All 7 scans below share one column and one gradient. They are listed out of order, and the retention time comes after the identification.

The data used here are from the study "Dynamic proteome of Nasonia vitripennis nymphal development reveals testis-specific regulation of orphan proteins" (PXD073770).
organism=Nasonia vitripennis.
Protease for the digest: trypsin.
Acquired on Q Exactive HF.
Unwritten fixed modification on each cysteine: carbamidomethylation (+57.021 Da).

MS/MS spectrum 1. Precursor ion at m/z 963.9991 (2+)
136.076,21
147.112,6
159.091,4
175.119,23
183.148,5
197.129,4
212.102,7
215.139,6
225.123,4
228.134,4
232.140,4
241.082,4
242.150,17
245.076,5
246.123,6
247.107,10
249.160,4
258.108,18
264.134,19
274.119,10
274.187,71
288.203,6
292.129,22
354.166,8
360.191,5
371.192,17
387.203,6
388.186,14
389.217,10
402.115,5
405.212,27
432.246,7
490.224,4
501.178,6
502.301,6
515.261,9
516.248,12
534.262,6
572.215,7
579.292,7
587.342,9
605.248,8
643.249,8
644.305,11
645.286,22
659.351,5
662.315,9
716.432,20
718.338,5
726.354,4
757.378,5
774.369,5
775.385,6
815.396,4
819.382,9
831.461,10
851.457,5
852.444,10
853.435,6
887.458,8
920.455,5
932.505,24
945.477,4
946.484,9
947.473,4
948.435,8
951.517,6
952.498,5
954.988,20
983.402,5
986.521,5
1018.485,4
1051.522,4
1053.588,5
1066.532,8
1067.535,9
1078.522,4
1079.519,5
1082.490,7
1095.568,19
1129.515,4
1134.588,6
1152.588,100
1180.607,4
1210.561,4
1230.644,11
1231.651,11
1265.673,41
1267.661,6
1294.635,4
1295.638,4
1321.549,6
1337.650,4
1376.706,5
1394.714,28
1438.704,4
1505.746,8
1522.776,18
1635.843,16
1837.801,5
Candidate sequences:
* QYLQEIGYTDTIIDVR 0.90
Ions assigned: 136.076: imm. Y | 175.119: y1 | 197.129: int TI-H2O | 215.139: int TI | 242.150: int LQ | 258.108: int QE | 264.134: a2 | 274.119: b2-H2O | 274.187: y2 | 292.129: b2 | 371.192: int LQE | 387.203: b3-H2O | 388.186: b3-NH3 | 389.217: y3 | 405.212: b3 | 502.301: y4 | 515.261: b4-H2O | 516.248: b4-NH3 | 644.305: b5-H2O | 645.286: b5-NH3 | 662.315: b5 | 716.432: y6 | 815.396: b7-NH3 | 831.461: y7 | 932.505: y8 | 954.988: p-H2O++ | 1078.522: b9-H2O | 1079.519: b9-H2O M+1 | 1095.568: y9 | 1134.588: y10-H2O | 1152.588: y10 | 1265.673: y11 | 1376.706: y12-H2O | 1394.714: y12 | 1505.746: y13-NH3 | 1522.776: y13 | 1635.843: y14
RT (min): 79.9

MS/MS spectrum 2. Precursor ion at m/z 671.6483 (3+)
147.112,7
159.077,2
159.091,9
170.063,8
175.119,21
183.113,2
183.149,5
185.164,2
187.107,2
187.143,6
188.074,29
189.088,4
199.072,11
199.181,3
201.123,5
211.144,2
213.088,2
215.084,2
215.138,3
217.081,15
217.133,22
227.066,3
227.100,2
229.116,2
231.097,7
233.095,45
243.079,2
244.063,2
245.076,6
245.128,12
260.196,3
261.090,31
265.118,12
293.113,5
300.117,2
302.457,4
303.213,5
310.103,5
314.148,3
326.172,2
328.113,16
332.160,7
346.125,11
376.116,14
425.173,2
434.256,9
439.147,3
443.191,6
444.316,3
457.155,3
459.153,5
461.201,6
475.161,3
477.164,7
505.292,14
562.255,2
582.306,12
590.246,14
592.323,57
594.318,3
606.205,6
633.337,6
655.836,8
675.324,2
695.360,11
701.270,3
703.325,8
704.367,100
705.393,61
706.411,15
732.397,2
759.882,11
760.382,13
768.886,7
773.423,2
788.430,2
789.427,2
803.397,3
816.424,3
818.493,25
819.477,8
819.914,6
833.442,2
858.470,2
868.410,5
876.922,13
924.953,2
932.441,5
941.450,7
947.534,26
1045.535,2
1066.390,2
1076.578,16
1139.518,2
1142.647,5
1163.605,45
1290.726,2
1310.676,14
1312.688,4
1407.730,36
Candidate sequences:
* MEDTEPFSEELLSAMKR 0.99
Ions assigned: 159.077: int SA | 175.119: y1 | 183.113: int LS-H2O | 189.088: int DT-CO | 199.072: int DT-H2O | 201.123: int LS | 213.088: int TE-H2O | 217.081: int DT | 217.133: int PF-CO | 227.066: int ED-H2O | 227.100: int EP | 231.097: int TE | 233.095: a2 | 243.079: b2-H2O | 245.076: int ED | 245.128: int PF | 261.090: b2 | 303.213: y2 | 314.148: int PFS-H2O | 328.113: int EDT-H2O | 332.160: int PFS | 346.125: int EDT | 376.116: b3 | 434.256: y3 | 459.153: b4-H2O | 461.201: int EPFS | 477.164: b4 | 505.292: y4 | 582.306: y10++ | 590.246: int PFSEE | 592.323: y5 | 606.205: b5 | 655.836: y11++ | 695.360: y12-H2O++ | 703.325: int PFSEEL | 704.367: y12++ | 759.882: y13-H2O++ | 760.382: y13-NH3++ | 768.886: y13++ | 818.493: y7 | 868.410: y15-NH3++ | 876.922: y15++ | 932.441: y16-H2O++ | 941.450: y16++ | 947.534: y8 | 1066.390: b9 | 1076.578: y9 | 1163.605: y10 | 1310.676: y11 | 1407.730: y12
RT (min): 78.9

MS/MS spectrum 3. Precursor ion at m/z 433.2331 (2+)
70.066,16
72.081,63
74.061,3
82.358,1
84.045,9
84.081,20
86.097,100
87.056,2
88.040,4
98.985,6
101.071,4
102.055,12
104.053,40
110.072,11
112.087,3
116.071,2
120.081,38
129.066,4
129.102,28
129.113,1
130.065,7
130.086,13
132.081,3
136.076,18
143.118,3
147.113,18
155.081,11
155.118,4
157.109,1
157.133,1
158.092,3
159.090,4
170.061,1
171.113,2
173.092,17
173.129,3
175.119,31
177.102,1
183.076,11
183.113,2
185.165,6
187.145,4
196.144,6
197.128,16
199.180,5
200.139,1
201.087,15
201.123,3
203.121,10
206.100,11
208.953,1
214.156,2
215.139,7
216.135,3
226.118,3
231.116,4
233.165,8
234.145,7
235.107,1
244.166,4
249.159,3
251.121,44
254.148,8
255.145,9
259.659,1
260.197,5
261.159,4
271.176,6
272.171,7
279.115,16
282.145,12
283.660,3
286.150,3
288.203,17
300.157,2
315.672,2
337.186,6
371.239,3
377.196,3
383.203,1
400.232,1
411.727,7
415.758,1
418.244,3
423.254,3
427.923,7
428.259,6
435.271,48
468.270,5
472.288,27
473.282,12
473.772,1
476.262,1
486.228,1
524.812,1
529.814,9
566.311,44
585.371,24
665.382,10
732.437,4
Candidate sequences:
* EAVMFLR 0.99
Ions assigned: 72.081: imm. V | 84.045: imm. E-H2O | 86.097: imm. L/I | 102.055: a1 | 104.053: imm. M | 112.087: imm. R-NH3 | 120.081: imm. F | 129.113: imm. R | 143.118: int AV-CO | 157.109: y1-H2O | 158.092: y1-NH3 | 171.113: int AV | 173.092: a2 | 175.119: y1 | 183.076: b2-H2O | 201.087: b2 | 203.121: int VM-CO | 231.116: int VM | 233.165: int FL-CO | 251.121: int MF-CO | 261.159: int FL | 271.176: y2-NH3 | 279.115: int MF | 282.145: b3-H2O | 283.660: y4++ | 288.203: y2 | 300.157: b3 | 418.244: y3-NH3 | 435.271: y3 | 566.311: y4 | 665.382: y5
RT (min): 56.5

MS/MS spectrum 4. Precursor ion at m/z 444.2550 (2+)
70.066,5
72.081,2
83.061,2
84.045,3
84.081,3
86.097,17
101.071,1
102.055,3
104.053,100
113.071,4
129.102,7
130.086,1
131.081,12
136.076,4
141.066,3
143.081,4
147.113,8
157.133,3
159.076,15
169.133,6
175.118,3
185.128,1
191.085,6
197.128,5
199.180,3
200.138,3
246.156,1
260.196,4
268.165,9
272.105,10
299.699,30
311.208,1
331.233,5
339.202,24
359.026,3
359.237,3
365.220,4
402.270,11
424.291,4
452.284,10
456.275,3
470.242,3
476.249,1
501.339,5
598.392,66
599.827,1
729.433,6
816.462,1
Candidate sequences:
* ASMPVAAIK 0.99
Ions assigned: 70.066: imm. P | 72.081: imm. V | 84.081: imm. K-NH3 | 86.097: imm. L/I | 104.053: imm. M | 129.102: y1-H2O | 130.086: y1-NH3 | 131.081: a2 | 141.066: b2-H2O | 143.081: int AA | 147.113: y1 | 157.133: int AI-CO | 159.076: b2 | 169.133: int PV-CO | 185.128: int AI | 197.128: int PV | 260.196: y2 | 268.165: int PVA | 272.105: b3-H2O | 299.699: y6++ | 331.233: y3 | 339.202: int PVAA | 365.220: y7++ | 402.270: y4 | 452.284: int PVAAI | 501.339: y5 | 598.392: y6 | 729.433: y7 | 816.462: y8
RT (min): 36.8

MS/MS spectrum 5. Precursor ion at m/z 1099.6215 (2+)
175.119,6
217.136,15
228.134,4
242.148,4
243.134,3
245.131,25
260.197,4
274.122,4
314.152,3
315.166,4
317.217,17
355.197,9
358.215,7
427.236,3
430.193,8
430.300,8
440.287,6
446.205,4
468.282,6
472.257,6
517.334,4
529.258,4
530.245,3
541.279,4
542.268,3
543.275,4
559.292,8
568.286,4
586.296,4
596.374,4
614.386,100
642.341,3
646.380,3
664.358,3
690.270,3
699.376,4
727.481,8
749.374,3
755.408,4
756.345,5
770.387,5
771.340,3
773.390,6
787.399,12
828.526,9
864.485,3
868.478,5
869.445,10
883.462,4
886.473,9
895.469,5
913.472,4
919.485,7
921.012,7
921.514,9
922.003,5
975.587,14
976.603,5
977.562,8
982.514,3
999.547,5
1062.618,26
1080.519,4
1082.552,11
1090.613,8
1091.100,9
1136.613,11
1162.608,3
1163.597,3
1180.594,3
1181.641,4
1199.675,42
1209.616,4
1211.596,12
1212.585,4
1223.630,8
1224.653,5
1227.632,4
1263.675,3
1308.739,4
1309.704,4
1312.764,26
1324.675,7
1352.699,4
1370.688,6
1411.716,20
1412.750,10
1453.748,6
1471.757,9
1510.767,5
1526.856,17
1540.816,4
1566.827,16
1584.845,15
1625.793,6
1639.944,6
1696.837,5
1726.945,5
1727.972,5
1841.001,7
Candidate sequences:
* MLINSLDVIHSFTIPSLGIK 0.99
Ions assigned: 217.136: a2 | 228.134: int IN | 245.131: b2 | 260.197: y2 | 315.166: int INS | 317.217: y3 | 355.197: int PSLG | 358.215: b3 | 430.193: int NSLD | 430.300: y4 | 468.282: int PSLGI | 472.257: b4 | 517.334: y5 | 541.279: b5-H2O | 542.268: b5-NH3 | 559.292: b5 | 596.374: y6-H2O | 614.386: y6 | 727.481: y7 | 755.408: y14-NH3++ | 770.387: b7-NH3 | 787.399: b7 | 828.526: y8 | 869.445: b8-NH3 | 886.473: b8 | 921.012: y17++ | 921.514: y17++ M+1 | 975.587: y9 | 977.562: y18++ | 982.514: b9-NH3 | 999.547: b9 | 1062.618: y10 | 1090.613: p-H2O++ | 1091.100: p-NH3++ | 1136.613: b10 | 1199.675: y11 | 1223.630: b11 | 1312.764: y12 | 1352.699: b12-H2O | 1453.748: b13-H2O | 1471.757: b13 | 1526.856: y14 | 1566.827: b14-H2O | 1584.845: b14 | 1639.944: y15 | 1726.945: y16 | 1841.001: y17
RT (min): 86.0

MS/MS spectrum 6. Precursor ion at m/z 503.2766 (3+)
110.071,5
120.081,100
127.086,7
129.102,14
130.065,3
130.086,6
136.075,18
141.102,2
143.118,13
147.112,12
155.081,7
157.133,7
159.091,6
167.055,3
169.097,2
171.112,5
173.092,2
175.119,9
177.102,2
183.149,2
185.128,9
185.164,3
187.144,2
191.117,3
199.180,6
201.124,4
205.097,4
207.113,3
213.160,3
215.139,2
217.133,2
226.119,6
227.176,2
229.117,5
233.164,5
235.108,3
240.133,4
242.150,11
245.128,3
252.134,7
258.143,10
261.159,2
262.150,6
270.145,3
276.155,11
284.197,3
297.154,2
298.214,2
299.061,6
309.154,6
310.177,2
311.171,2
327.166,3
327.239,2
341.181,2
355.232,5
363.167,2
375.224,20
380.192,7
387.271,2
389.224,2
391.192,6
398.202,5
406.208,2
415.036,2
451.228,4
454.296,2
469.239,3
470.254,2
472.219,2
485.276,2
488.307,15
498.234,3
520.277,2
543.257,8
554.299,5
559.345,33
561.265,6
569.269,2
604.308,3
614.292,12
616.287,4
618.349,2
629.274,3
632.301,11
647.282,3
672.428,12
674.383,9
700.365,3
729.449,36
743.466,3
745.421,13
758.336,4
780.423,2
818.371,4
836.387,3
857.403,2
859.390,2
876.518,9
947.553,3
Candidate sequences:
* GPATAYAFGLAIVEK 0.99
Ions assigned: 120.081: imm. F | 127.086: a2 | 129.102: y1-H2O | 130.086: y1-NH3 | 136.075: imm. Y | 141.102: int PA-CO | 143.118: int GL-CO | 147.112: y1 | 155.081: b2 | 157.133: int LA-CO | 169.097: int PA | 171.112: int GL | 173.092: int AT | 177.102: int FG-CO | 185.128: int LA | 185.164: int IV-CO | 201.124: int VE-CO | 205.097: int FG | 207.113: int AY-CO | 213.160: int IV | 226.119: b3 | 229.117: int VE | 235.108: int AY | 242.150: int GLA | 252.134: int PAT-H2O | 258.143: y2-H2O | 270.145: int PAT | 276.155: y2 | 284.197: int AIV | 298.214: int LAI | 309.154: b4-H2O | 327.166: b4 | 341.181: int PATA | 355.232: int GLAI | 375.224: y3 | 380.192: b5-H2O | 398.202: b5 | 488.307: y4 | 543.257: b6-H2O | 559.345: y5 | 561.265: b6 | 604.308: a7 | 614.292: b7-H2O | 632.301: b7 | 672.428: y6 | 729.449: y7 | 836.387: b9 | 876.518: y8 | 947.553: y9
RT (min): 80.6

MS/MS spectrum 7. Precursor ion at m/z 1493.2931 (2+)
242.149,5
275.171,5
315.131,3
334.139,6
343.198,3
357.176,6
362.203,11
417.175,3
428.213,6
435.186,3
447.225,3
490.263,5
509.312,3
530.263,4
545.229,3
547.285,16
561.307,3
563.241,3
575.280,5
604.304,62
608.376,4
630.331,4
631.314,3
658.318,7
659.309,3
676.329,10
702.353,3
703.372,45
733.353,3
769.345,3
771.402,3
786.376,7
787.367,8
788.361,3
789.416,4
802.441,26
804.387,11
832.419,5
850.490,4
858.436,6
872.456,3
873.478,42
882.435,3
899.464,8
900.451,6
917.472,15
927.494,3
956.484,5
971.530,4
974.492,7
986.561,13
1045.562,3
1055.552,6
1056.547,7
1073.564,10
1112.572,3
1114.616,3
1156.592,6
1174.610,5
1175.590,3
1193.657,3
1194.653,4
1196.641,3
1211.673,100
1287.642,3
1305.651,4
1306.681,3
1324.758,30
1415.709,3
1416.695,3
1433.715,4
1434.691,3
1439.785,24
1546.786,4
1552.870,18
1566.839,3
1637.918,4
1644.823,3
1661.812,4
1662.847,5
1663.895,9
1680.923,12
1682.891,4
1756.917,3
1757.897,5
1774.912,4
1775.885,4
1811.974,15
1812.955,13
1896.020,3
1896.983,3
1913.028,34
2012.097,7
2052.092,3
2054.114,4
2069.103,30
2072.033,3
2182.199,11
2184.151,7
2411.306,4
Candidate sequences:
* LQDAFTQLGVTMQLDLPQIAVVGGQSAGK 0.99
Ions assigned: 242.149: b2 | 275.171: y3 | 315.131: int QDA | 334.139: int DAF | 343.198: int TQL | 357.176: b3 | 362.203: y4 | 428.213: b4 | 435.186: int DAFT | 490.263: y5 | 547.285: y6 | 575.280: b5 | 604.304: y7 | 608.376: int PQIAVV | 658.318: b6-H2O | 659.309: b6-NH3 | 676.329: b6 | 703.372: y8 | 786.376: b7-H2O | 787.367: b7-NH3 | 802.441: y9 | 804.387: b7 | 873.478: y10 | 899.464: b8-H2O | 900.451: b8-NH3 | 917.472: b8 | 956.484: b9-H2O | 974.492: b9 | 986.561: y11 | 1045.562: a10 | 1055.552: b10-H2O | 1056.547: b10-H2O M+1 | 1073.564: b10 | 1114.616: y12 | 1156.592: b11-H2O | 1174.610: b11 | 1193.657: y13-H2O | 1194.653: y13-NH3 | 1211.673: y13 | 1287.642: b12-H2O | 1305.651: b12 | 1306.681: y26-NH3++ | 1324.758: y14 | 1415.709: b13-H2O | 1433.715: b13 | 1439.785: y15 | 1546.786: b14 | 1552.870: y16 | 1661.812: b15 | 1663.895: y17-NH3 | 1680.923: y17 | 1774.912: b16 | 1811.974: y18 | 1913.028: y19 | 2012.097: y20 | 2052.092: y21-NH3 | 2069.103: y21 | 2182.199: y22 | 2184.151: b20 | 2411.306: y24
RT (min): 88.5